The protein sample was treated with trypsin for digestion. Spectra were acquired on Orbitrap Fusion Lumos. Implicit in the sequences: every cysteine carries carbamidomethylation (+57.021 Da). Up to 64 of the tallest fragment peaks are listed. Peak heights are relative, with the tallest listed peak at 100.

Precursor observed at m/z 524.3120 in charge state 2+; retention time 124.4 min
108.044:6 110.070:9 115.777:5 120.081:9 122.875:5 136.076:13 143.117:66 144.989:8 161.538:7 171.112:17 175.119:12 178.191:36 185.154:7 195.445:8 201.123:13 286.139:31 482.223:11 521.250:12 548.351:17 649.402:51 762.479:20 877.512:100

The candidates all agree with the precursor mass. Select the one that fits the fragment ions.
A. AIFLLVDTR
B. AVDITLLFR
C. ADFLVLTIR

Result: B, AVDITLLFR. Matched b and y ions: 1 for A, 7 for B and 1 for C.

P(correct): 99%
Peak assignments: 175.119 y1, 548.351 y4, 649.402 y5, 762.479 y6, 877.512 y7, 171.112 b2, 286.139 b3, 143.117 a2, 120.081 imm F